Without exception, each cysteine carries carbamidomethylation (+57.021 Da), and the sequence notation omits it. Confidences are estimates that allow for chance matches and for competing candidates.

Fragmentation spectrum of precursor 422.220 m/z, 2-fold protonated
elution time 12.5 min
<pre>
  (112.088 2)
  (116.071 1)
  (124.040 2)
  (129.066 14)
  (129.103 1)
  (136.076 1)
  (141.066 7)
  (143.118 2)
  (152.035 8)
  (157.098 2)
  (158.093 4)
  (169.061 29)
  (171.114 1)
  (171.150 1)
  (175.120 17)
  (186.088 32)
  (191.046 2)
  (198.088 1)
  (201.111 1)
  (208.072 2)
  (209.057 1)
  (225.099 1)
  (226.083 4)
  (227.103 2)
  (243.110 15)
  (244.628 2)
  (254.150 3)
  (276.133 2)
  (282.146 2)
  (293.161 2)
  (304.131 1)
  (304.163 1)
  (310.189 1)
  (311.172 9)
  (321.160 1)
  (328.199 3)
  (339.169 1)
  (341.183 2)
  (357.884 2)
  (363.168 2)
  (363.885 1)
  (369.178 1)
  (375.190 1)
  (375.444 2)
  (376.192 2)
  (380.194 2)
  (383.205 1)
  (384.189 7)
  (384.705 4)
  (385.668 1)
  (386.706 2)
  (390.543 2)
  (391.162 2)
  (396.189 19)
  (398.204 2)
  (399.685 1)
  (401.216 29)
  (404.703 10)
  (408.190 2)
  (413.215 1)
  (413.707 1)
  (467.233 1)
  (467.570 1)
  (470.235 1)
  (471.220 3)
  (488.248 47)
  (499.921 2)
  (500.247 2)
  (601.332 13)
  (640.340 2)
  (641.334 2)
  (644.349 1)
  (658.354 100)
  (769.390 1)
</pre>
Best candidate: GQGLSPER (prob. 99%)
Calculated mass: 842.4246 Da
Explained intensity: 71%
Backbone bonds with an ion: 6 of 7
Protein: Protamine-2 (Prm2, P07978)
Order not shown by the fragments: G1-Q2
Ions assigned:
m/z 112.088: imm. R-NH3
m/z 143.118: internal GL-CO
m/z 158.093: a2
m/z 169.061: b2-NH3
m/z 171.114: internal GL
m/z 175.120: y1
m/z 186.088: b2
m/z 225.099: b3-H2O
m/z 226.083: b3-NH3
m/z 227.103: internal PE
m/z 243.110: b3
m/z 244.628: y4^2+
m/z 304.163: y2
m/z 339.169: b4-NH3
m/z 383.205: y3-H2O
m/z 384.189: y3-NH3
m/z 384.705: y7-H2O^2+
m/z 401.216: y3
m/z 413.215: precursor-H2O^2+
m/z 413.707: precursor-NH3^2+
m/z 470.235: y4-H2O
m/z 471.220: y4-NH3
m/z 488.248: y4
m/z 601.332: y5
m/z 640.340: y6-H2O
m/z 658.354: y6
m/z 769.390: y7-NH3

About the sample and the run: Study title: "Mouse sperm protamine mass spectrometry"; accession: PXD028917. The sample originates from Mus musculus. Acid-extracted sperm protein, SDS-PAGE; P1/P2 band excised, reduced, alkylated, digested with trypsin, chymotrypsin or Lys-C; nanoLC C18 on Q Exactive, data-dependent top-15, Orbitrap MS/MS. Recorded for this sample: material: sperm; extract: acid-extracted protein, gel band of protamine 1 and 2. The proteins had been digested by trypsin. The measurements were made on Q Exactive.